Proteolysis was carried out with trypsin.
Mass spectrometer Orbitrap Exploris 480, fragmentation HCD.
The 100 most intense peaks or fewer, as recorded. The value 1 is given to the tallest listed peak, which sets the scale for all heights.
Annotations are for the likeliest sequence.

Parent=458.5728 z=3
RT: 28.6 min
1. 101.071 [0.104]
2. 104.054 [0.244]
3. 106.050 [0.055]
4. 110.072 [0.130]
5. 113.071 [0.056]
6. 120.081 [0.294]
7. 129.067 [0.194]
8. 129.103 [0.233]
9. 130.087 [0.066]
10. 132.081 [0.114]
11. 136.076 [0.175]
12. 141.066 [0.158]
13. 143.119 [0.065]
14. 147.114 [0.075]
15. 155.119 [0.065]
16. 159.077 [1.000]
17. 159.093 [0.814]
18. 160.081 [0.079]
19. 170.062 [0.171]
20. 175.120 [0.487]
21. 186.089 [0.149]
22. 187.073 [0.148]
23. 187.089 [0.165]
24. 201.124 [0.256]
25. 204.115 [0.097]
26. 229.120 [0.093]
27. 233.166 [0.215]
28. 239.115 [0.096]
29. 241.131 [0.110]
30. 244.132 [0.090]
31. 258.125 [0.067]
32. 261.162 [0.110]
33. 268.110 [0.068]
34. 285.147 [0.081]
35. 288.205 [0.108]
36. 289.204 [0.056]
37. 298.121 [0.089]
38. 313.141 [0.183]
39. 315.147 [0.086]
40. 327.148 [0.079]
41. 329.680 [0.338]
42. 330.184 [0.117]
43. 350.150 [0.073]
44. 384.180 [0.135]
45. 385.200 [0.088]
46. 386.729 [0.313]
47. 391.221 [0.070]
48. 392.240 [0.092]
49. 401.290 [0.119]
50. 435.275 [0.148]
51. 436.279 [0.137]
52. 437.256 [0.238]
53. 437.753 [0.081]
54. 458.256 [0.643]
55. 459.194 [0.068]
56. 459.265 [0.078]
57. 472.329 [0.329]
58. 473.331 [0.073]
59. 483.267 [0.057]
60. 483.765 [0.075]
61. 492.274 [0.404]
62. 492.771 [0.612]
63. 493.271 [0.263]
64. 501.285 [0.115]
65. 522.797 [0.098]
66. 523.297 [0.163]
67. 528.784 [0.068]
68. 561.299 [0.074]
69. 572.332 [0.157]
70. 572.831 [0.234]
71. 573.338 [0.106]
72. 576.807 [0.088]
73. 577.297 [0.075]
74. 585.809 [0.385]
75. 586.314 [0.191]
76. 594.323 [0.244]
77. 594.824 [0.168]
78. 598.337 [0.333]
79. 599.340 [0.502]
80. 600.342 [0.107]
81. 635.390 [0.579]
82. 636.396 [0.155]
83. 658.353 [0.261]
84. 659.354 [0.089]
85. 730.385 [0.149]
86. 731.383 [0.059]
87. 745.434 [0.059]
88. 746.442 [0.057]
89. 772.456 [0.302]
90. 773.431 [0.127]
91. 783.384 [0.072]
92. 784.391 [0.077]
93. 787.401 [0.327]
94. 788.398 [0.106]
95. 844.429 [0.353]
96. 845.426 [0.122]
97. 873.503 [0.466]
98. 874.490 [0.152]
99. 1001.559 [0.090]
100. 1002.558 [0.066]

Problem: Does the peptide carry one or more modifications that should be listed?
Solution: Modifications to report: none.

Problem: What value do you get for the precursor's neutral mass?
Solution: 1372.697 Da, obtained as 3 × (m/z − 1.00728).

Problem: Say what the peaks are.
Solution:
* 175.120 = y1 +R
* 288.205 = y2 +L
* 401.290 = y3 +L
* 472.329 = y4 +A
* 635.390 = y5 +Y
* 772.456 = y6 +H
* 386.729 = y6^2+
* 873.503 = y7 +T
* 437.256 = y7^2+
* 1001.559 = y8 +Q
* 501.285 = y8^2+
* 594.323 = y9^2+ +W
* 187.073 = b2 +DA
* 492.274 = y8-H2O^2+
* 492.771 = y8-NH3^2+
* 585.809 = y9-NH3^2+
* 159.077 = a2
* 239.115 = int TH
* 258.125 = int AW
* 315.147 = int WQ
* 101.071 = Q immonium
* 110.072 = H immonium
* 136.076 = Y immonium
* 159.093 = W immonium
* 160.081 = a2 isotope
* 473.331 = y4 isotope
* 493.271 = y8-NH3^2+ isotope
* 586.314 = y9-NH3^2+ isotope
* 594.824 = y9^2+ isotope
* 636.396 = y5 isotope
* 1002.558 = y8 isotope

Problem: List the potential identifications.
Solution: DAWQTHYALLR
Estimated confidence: 99%
Could also be: none in contention

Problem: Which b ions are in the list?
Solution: b2.